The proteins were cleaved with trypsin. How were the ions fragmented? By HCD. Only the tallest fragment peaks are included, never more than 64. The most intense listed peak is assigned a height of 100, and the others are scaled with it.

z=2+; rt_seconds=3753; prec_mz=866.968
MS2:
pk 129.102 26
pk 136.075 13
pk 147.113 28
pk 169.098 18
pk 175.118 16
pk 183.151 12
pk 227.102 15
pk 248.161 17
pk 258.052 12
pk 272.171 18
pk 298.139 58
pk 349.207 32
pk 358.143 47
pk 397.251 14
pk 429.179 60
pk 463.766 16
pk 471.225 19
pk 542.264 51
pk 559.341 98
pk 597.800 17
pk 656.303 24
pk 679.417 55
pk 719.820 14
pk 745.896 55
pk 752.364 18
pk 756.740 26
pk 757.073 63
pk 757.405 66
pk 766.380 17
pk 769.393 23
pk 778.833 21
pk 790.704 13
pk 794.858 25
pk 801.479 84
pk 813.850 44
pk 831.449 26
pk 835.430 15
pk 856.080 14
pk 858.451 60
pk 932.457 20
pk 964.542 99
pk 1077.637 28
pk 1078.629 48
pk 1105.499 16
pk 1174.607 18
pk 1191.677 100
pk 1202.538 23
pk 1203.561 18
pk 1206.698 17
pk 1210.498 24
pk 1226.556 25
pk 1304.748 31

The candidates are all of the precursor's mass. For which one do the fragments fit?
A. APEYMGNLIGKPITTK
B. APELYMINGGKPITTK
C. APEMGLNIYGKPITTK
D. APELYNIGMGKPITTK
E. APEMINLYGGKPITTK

E

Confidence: secure, 99%
Annotated peaks: y(1) 147.113, y(2) 248.161, y(3) 349.207, y(5) 559.341, y(8) 801.479, y(9) 964.542, y(10) 1077.637, y(11) 1191.677, y(12) 1304.748, y(15)^2 831.449, b(2) 169.098, b(3) 298.139, b(4) 429.179, b(5) 542.264, b(6) 656.303, b(7) 769.393, b(8) 932.457, b(11) 1174.607, y(1)-H2O 129.102, b(7)-NH3 752.364, precursor-NH3^2 858.451, int(PE) 227.102, int(PEM) 358.143, int(PEMI) 471.225, immonium Y 136.075